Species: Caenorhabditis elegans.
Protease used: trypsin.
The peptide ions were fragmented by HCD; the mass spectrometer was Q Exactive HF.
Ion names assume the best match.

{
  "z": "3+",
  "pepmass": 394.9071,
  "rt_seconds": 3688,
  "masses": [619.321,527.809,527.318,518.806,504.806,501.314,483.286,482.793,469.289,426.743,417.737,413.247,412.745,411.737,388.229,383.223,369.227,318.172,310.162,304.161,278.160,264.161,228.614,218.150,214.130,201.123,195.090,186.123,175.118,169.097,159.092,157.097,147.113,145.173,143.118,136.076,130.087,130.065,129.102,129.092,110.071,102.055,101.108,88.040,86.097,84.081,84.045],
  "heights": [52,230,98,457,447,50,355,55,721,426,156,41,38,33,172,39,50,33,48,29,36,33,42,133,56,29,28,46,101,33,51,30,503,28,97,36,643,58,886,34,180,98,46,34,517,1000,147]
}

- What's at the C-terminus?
  The residue is lysine (K).

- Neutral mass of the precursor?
  A neutral mass of 1181.699 Da follows from (m/z − 1.00728) × 3.

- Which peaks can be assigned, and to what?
  84.081 -> imm(K-NH3) | 129.102 -> y1-H2O | 130.087 -> y1-NH3 | 86.097 -> imm(L/I) | 147.113 -> y1 | 518.806 -> b9^2 | 504.806 -> y9-H2O^2 | 426.743 -> b7^2 | 483.286 -> b8^2 | 417.737 -> b7-H2O^2 | 84.045 -> imm(Q-NH3) | 218.150 -> y2 | 214.130 -> b3^2 | 101.108 -> imm(K) | 383.223 -> b6^2 | 278.160 -> b4^2 | 318.172 -> b5-NH3^2 | 201.123 -> y2-NH3

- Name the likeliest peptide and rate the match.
  RNRQPLSLAK - very strong, 99%

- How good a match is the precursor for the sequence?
  Error in ppm: +0.2 (calculated m/z 394.9070).

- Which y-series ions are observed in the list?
  y1 and y2.

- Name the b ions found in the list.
  b3, b4, b6, b7, b8 and b9.

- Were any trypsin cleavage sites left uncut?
  2 altogether: after R1 and R3.